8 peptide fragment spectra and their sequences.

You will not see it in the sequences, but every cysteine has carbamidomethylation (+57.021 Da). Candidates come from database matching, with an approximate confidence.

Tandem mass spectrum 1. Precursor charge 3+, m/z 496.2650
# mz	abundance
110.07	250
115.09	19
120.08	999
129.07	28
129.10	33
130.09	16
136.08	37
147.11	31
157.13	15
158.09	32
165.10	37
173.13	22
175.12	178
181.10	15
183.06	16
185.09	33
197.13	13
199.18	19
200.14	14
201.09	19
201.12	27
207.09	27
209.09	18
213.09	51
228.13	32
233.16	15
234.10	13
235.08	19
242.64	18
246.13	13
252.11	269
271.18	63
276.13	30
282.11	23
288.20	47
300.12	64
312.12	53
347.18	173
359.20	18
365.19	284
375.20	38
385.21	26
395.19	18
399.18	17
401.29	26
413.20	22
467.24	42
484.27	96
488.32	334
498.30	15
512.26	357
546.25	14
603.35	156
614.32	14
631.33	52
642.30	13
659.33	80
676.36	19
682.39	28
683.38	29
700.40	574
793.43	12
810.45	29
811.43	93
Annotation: y1 (175.12); y2 (288.20); y3 (401.29); y4 (488.32); y5 (603.35); y6 (700.40); b2 (252.11); b3 (365.19); b4 (512.26); b5 (659.33); y1-17 (158.09); y2-17 (271.18); y6-18 (682.39); y6-17 (683.38); y7-18 (810.45); y7-17 (811.43); b2-18 (234.10); b2-17 (235.08); b3-18 (347.18); b5-17 (642.30); a4 (484.27); a5 (631.33); int. SI-28 (173.13); int. PD-28 (185.09); int. NL-28 (200.14); int. SI (201.12); int. PD (213.09); int. NL (228.13); int. FQ (276.13); int. PDS-18 (282.11); int. PDS (300.12); int. NLF (375.20); int. PDSI (413.20); Imm-H (110.07); Imm-F (120.08)
Possible peptides:
1) HNLFFQPDSILR: 99%

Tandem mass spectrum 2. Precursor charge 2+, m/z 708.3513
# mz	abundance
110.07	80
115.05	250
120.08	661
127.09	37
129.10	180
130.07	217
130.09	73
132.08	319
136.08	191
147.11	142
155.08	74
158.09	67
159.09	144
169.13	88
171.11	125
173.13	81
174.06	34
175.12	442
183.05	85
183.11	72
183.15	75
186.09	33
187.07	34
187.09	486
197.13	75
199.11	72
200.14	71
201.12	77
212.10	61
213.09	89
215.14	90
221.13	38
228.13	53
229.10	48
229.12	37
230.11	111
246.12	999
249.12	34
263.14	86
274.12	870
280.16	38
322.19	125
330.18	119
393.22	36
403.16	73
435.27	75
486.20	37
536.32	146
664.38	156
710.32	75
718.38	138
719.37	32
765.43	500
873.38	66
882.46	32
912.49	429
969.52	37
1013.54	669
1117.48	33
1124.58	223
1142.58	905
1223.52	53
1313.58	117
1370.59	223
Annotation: y1 (175.12); y2 (322.19); y3 (435.27); y4 (536.32); y5 (664.38); y6 (765.43); y7 (912.49); y8 (1013.54); y9 (1142.58); b2 (274.12); b3 (403.16); y1-17 (158.09); y9-18 (1124.58); b4-18 (486.20); a2 (246.12); int. TL-18 (197.13); int. TQ-18 (212.10); int. TL (215.14); int. TF-28 (221.13); int. TQ (230.11); int. TF (249.12); Imm-F (120.08); Imm-W (159.09)
Possible peptides:
1) SWETFTQTLFR: 99%

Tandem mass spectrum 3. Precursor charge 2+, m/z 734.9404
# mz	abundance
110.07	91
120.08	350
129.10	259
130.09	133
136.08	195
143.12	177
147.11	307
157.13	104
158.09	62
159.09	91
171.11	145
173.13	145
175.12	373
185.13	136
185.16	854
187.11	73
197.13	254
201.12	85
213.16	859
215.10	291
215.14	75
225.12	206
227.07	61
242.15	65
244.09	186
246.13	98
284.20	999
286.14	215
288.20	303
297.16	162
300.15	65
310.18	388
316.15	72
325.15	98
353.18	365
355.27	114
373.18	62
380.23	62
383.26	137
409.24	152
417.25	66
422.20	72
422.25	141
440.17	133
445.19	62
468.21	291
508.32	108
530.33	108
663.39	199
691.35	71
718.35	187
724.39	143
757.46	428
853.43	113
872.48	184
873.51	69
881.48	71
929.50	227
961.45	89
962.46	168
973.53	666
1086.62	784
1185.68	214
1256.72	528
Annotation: y1 (175.12); y2 (288.20); y3 (417.25); y4 (530.33); y6 (757.46); y7 (872.48); y8 (973.53); y9 (1086.62); y10 (1185.68); y11 (1256.72); b2 (213.16); b3 (284.20); b4 (383.26); y1-17 (158.09); a2 (185.16); a4 (355.27); int. AV-28 (143.12); int. IA-28 (157.13); int. AV (171.11); int. IA (185.13); int. LT-18 (197.13); int. LT (215.14)
Possible peptides:
1) VIAVLTDNILEIR: 99%

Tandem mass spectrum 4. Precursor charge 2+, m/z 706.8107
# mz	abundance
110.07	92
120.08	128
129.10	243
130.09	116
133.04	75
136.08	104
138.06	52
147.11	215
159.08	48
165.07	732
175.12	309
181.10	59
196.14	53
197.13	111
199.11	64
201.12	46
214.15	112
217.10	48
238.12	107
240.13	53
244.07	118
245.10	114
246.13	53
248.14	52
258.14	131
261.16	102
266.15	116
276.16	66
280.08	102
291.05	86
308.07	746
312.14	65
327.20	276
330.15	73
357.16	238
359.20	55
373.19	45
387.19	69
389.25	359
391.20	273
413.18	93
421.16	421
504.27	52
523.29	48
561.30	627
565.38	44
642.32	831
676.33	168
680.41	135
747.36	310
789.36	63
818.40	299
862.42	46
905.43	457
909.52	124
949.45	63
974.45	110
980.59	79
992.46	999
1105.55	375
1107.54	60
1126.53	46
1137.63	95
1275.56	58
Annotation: y1 (175.12); y3 (389.25); y4 (504.27); y5 (561.30); y6 (676.33); y7 (747.36); y8 (818.40); y9 (905.43); y10 (992.46); y11 (1105.55); b2 (308.07); b3 (421.16); y10-18 (974.45); b2-64 (244.07); b3-64 (357.16); a2 (280.08); int. SA (159.08); int. LS (201.12); int. GDTL (387.19); Imm-C(cam) (133.04)
Possible peptides:
1) M(ox)CLSSAADGDTLR: 99%

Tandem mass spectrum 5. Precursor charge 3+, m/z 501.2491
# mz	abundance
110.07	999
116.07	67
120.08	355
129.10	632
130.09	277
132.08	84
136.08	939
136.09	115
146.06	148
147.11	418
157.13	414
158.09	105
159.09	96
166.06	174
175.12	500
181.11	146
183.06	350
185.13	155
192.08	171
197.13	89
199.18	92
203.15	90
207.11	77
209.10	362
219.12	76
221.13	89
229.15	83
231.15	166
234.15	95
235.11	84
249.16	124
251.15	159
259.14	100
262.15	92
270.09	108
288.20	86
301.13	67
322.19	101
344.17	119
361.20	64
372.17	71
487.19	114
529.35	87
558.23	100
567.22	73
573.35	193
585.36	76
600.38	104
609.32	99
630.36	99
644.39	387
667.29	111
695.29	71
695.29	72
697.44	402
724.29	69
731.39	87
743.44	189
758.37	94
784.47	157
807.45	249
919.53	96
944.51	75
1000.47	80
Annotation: y1 (175.12); y2 (361.20); y4 (573.35); y5 (644.39); y6 (807.45); y7 (944.51); b2 (209.10); b3 (372.17); b5 (558.23); b6 (695.29); y1-17 (158.09); a2 (181.11); a3 (344.17); a6 (667.29); int. HYAD (487.19); Imm-H (110.07); Imm-Y (136.08); Imm-W (159.09)
Possible peptides:
1) AHYADHYALVWR: 99%

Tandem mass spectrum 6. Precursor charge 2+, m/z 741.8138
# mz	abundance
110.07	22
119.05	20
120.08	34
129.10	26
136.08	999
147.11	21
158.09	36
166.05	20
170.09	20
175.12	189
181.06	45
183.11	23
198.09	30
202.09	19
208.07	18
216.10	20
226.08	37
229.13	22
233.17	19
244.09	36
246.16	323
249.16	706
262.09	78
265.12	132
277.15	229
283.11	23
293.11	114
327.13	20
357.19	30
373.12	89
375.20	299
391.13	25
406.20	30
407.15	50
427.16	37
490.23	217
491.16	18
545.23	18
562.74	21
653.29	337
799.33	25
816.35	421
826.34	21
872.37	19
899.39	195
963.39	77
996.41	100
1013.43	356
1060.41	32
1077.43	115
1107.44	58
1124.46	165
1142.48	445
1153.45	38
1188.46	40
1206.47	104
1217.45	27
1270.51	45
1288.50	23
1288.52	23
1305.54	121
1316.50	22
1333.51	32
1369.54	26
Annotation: y1 (175.12); y2 (246.16); y3 (375.20); y4 (490.23); y5 (653.29); y6 (816.35); y7 (963.39); y8 (1077.43); y9 (1206.47); y10 (1369.54); b2 (277.15); b3 (406.20); y1-17 (158.09); y2-17 (229.13); y3-18 (357.19); y6-17 (799.33); y7-64 (899.39); y8-64 (1013.43); y8-17 (1060.41); y9-64 (1142.48); y9-18 (1188.46); y10-64 (1305.54); a2 (249.16); int. EN-28 (216.10); int. EN-18 (226.08); int. EN (244.09); int. NM(ox) (262.09); int. YE-28 (265.12); int. YE (293.11); int. YY (327.13); int. ENM(ox)-18 (373.12); int. ENM(ox) (391.13); int. YEN (407.15); Imm-Y (136.08)
Possible peptides:
1) IYENM(ox)YYDEAR: 99%

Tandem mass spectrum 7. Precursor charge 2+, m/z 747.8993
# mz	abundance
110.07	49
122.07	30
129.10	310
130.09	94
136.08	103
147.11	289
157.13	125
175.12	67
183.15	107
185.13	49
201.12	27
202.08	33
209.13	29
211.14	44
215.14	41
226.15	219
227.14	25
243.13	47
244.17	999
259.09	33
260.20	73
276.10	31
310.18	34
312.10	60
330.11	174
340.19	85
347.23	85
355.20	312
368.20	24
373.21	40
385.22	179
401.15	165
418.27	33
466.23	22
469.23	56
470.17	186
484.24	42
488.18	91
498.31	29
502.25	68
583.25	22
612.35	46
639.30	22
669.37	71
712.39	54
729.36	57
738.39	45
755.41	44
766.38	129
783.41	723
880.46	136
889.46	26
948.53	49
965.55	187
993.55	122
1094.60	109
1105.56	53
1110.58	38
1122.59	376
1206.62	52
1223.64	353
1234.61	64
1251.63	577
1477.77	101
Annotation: y1 (147.11); y2 (244.17); y3 (373.21); y4 (502.25); y6 (712.39); y10 (1110.58); b3 (385.22); b4 (498.31); b5 (612.35); b6 (669.37); b7 (783.41); b8 (880.46); b9 (993.55); b10 (1122.59); b11 (1251.63); y1-18 (129.10); y1-17 (130.09); y2-18 (226.15); y2-17 (227.14); y3-18 (355.20); y4-18 (484.24); b7-17 (766.38); b10-17 (1105.56); b11-17 (1234.61); a7 (755.41); a9 (965.55); a10 (1094.60); a11 (1223.64); int. PI-28 (183.15); int. PI (211.14); int. IE-28 (215.14); int. IE (243.13); int. EE (259.09); int. PIE (340.19); int. PIEE (469.23)
Possible peptides:
1) RLDLNGNPIEEPK: 99%

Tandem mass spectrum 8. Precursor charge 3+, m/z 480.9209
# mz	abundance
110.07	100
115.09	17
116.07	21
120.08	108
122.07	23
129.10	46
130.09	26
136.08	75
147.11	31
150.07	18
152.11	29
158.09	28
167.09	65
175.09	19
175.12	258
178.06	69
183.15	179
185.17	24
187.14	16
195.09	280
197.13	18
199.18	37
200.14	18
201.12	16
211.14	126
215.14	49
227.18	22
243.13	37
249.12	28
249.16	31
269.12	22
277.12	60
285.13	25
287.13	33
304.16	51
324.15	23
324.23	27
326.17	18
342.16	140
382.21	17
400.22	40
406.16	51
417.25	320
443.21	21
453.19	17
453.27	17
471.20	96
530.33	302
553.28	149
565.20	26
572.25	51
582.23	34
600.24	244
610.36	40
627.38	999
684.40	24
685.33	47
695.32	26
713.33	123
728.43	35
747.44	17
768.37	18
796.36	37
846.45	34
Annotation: y1 (175.12); y2 (304.16); y3 (417.25); y4 (530.33); y5 (627.38); y6 (728.43); b2 (195.09); b3 (342.16); b4 (471.20); b5 (600.24); b6 (713.33); y1-17 (158.09); y2-17 (287.13); y3-17 (400.22); y5-17 (610.36); b3-18 (324.15); b4-18 (453.19); b5-18 (582.23); b6-18 (695.32); b7-18 (796.36); a2 (167.09); a4 (443.21); a5 (572.25); a6 (685.33); int. PL-28 (183.15); int. LT-28 (187.14); int. LT-18 (197.13); int. LL-28 (199.18); int. PL (211.14); int. LT (215.14); int. LL (227.18); int. EL (243.13); int. FE-28 (249.12); int. FE (277.12); int. HF (285.13); int. PLL (324.23); int. FEE (406.16); int. PLLE (453.27); Imm-H (110.07); Imm-F (120.08)
Possible peptides:
1) GHFEELTPLLER: 99%

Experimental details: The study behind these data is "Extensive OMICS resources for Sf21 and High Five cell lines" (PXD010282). Species in the dataset: Spodoptera frugiperda and Trichoplusia ni. The protease used was trypsin. The software merged each recognised isotope cluster into one peak at charge 1.